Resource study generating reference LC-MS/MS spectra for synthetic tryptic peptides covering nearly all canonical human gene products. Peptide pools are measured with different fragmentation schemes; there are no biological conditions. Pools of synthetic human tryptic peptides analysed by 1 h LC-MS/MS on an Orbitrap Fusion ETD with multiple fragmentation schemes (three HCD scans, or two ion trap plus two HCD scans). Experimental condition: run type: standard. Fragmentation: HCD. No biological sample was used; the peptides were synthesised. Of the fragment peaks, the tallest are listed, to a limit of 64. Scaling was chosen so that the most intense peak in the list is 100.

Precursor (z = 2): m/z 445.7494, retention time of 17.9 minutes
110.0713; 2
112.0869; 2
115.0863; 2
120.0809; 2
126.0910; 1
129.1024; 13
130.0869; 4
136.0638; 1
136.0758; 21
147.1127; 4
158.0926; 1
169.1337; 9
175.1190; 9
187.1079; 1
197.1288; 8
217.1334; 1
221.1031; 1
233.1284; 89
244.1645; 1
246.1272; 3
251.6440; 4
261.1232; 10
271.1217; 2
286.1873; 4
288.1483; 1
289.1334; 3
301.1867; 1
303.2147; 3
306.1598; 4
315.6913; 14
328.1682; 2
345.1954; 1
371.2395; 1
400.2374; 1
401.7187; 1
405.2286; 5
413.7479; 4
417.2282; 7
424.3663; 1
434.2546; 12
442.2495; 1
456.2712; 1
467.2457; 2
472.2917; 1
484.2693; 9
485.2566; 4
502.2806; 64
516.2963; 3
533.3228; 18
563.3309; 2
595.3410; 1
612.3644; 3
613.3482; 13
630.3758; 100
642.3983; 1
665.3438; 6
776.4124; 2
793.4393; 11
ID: PYPVMRK (99%)
Modifications: none
Molecular formula: C41H67N11O9S
Monoisotopic mass: 889.4844 Da
Precursor error: -0.2 ppm
Explained intensity: 72%
Bonds covered: 6 of 6
Neutral mass: 889.484 Da
Fragment ions: Imm-R-NH3 at 112.0869, y1-H2O at 129.1024, y1-NH3 at 130.0869, Imm-Y at 136.0758, y1 at 147.1127, int. PV-CO at 169.1337, int. PV at 197.1288, a2 at 233.1284, b2 at 261.1232, y2-NH3 at 286.1873, int. MR at 288.1483, y2 at 303.2147, y5++ at 315.6913, int. PVM at 328.1682, y3-NH3 at 417.2282, y3 at 434.2546, int. PVMR at 484.2693, y4-NH3 at 516.2963, y4 at 533.3228, y5-NH3 at 613.3482, y5 at 630.3758, y6-NH3 at 776.4124, y6 at 793.4393